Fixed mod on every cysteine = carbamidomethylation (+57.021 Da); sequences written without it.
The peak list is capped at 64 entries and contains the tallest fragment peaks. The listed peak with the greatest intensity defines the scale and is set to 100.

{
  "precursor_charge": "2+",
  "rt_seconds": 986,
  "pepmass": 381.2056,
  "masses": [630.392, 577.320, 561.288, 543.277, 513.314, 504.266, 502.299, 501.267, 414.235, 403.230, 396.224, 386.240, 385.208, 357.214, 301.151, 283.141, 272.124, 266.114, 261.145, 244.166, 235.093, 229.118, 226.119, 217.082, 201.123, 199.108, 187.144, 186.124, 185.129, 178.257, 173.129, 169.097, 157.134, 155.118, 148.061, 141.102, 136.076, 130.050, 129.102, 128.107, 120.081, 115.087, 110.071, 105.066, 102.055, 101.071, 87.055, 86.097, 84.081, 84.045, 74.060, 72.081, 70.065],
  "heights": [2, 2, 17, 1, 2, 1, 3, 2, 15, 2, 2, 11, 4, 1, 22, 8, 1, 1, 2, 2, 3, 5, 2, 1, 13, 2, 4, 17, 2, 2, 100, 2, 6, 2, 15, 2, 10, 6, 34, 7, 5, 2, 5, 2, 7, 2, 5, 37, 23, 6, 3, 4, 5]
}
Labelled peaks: 173.129 -> a2 | 86.097 -> imm. L/I | 84.081 -> imm. K-NH3 | 301.151 -> internal-GKD | 186.124 -> internal-GK | 561.288 -> y5 | 414.235 -> internal-IGKD | 148.061 -> y1 | 201.123 -> b2 | 386.240 -> b4 | 102.055 -> imm. E | 130.050 -> y1-H2O | 84.045 -> imm. E-H2O | 229.118 -> internal-DI | 501.267 -> b5 | 261.145 -> y2 | 504.266 -> y4 | 357.214 -> internal-KDI | 543.277 -> y5-H2O
Proposed peptide: SIGKDIE
Posterior probability: 0.99
Backbone bonds with an ion: 5 of 6; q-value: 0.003; Protein's organism: Homo sapiens; Measured neutral mass: 760.397 Da; Specificity: one end was not made by the enzyme; Order not fixed by the main ion series: S1-I2

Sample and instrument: The sample comes from Homo sapiens. Sample conditions: material: cell lysate affinity pull-down; extract: anti-HA pull-down. Protein cleavage by Glu-C. Instrument = Orbitrap Fusion Lumos; fragmentation = HCD.